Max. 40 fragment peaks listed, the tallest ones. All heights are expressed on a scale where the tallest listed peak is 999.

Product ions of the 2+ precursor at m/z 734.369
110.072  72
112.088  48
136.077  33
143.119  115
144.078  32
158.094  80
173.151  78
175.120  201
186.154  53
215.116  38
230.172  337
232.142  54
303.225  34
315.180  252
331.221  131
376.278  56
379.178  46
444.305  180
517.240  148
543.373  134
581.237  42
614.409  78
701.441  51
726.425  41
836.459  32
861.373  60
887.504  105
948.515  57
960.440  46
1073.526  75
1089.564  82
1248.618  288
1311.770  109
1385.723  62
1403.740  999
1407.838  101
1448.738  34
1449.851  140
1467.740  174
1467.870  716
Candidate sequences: {"(+229.16)-TIVASADSDM(+15.99)GR": "high"}
Modified residues: a TMT 6/10/11-plex tag on the N-terminus and oxidation on M10 | Protein: 2-oxoglutarate dehydrogenase E1 component (odhA, Q59106) | Position in protein: 78-89 | Protein's organism: Cupriavidus necator
Marked peaks: 112.088: immonium R-17, 158.094: y1-17, 175.120: y1, 215.116: y2-17, 230.172: intact tag, 232.142: y2, 303.225: a1, 315.180: y3-64, 331.221: b1, 379.178: y3, 444.305: b2, 517.240: y5-64, 543.373: b3, 581.237: y5, 614.409: b4, 701.441: b5, 861.373: y9-64, 887.504: b7, 960.440: y10-64, 1073.526: y11-64, 1089.564: b9, 1467.740: precursor

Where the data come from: Organism of origin: Cupriavidus necator H16. Sample conditions: strain: H16; material: cells. The digest was prepared with trypsin. Instrument used: Q Exactive. Multiply charged fragments may be listed at their singly charged m/z, since the data were charge-deconvoluted.